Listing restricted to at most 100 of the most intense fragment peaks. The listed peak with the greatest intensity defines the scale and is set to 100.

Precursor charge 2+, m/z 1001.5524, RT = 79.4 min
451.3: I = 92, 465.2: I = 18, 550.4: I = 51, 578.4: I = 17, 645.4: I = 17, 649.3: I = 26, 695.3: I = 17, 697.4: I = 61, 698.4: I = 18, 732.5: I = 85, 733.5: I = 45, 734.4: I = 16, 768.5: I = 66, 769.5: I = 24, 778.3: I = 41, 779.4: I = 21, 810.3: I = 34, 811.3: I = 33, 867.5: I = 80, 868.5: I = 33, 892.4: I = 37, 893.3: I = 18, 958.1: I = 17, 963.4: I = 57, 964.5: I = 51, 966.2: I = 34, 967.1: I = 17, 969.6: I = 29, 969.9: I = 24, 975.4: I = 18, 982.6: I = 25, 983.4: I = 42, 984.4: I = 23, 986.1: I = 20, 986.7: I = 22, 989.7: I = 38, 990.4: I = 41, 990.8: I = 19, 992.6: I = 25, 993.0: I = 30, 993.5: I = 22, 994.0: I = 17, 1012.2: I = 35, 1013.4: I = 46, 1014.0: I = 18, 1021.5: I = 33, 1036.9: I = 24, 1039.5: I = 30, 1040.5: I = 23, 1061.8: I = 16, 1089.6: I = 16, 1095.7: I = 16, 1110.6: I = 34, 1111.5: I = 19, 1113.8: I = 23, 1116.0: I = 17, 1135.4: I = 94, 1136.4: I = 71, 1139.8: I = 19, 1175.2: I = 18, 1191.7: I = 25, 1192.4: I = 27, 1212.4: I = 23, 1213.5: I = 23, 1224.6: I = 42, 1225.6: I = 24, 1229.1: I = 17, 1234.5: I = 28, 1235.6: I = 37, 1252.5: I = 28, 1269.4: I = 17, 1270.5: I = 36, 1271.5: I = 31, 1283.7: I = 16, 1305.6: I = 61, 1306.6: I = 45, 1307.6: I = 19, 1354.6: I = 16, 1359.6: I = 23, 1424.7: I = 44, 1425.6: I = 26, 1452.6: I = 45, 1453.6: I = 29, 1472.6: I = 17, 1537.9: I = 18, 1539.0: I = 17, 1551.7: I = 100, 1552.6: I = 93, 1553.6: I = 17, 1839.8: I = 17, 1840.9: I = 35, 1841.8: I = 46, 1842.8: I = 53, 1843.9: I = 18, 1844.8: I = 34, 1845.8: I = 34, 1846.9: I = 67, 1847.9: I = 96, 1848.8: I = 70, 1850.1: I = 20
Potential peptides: {"(tmtpro)-C(cam)LAENAGDVAFVK(tmtpro)": 0.99}
Elemental formula: C76[13C]14H146N18[15N]4O26S
Calculated mass: 2001.0850 Da
Intensity explained: 45%
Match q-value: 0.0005
Observed mass: 2001.090 Da
Residues the ladder does not order: none
Assignments:
y1 451.3
y2 550.4
y3 697.4
y4 768.5
y5 867.5
y6 982.6
y7 1039.5
y8 1110.6
y9 1224.6
y11 1424.7
y12 1537.9
b1 465.2
b2 578.4
b3 649.3
b4 778.3
b5 892.4
b6 963.4
b8 1135.4
b9 1234.5
b10 1305.6
b11 1452.6
b12 1551.7
parent-H2O²⁺ 992.6
y3 M+1 698.4
b4 M+1 779.4
y5 M+1 868.5
b5 M+1 893.3
y7 M+1 1040.5
y8 M+1 1111.5
b8 M+1 1136.4
y9 M+1 1225.6
b10 M+1 1306.6
y11 M+1 1425.6
b11 M+1 1453.6
y12 M+1 1539.0
b12 M+1 1552.6

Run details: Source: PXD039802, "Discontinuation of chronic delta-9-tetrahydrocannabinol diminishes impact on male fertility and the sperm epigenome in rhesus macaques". Sample source (organism): Macaca mulatta. The sample: run type: fraction series; material: seminal fluid; mixed conditions: pre-THC, moderate THC, heavy THC and post-discontinuation samples plus pooled reference. The proteins had been digested by trypsin. Which instrument? Orbitrap Fusion. Fragment tolerance: 0.5 m/z.